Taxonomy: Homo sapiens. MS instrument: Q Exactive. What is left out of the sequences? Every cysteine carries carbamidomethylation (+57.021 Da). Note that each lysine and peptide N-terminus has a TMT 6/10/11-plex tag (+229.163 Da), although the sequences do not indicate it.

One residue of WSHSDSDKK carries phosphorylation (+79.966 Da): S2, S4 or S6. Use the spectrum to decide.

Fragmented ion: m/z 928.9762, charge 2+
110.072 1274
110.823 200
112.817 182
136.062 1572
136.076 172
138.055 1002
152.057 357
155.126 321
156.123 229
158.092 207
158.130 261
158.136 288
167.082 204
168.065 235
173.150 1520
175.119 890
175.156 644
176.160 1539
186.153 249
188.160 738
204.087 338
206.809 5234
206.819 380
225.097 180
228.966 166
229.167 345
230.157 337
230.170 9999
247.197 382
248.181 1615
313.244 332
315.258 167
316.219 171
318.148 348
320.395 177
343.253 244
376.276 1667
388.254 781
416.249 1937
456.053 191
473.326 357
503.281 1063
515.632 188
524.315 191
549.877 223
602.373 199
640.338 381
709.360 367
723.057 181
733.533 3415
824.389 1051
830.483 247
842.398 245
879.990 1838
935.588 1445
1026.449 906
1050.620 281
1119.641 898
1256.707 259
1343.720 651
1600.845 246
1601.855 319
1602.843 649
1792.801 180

Placement on S4 fits b2 at 503.281 and b3 at 640.338; placement on S2 does not. On the basis of y4 at 935.588 and y5 at 1050.620, the site that fits is S4, not S6. It sits on S4: WSHS[Phospho]DSDKK.

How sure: very strong
Assigned peaks: tag ion (230.170), y2 (733.533), b1 (416.249), parent-H3PO4++ (879.990), y1 (376.276), y4 (935.588), imm(H) (110.072), b2 (503.281), b5-H3PO4 (824.389), b7-H3PO4 (1026.449), y6-H3PO4 (1119.641), a1 (388.254), y8-H3PO4 (1343.720), b3 (640.338), b4-H3PO4 (709.360), y5 (1050.620), y7-H3PO4 (1256.707)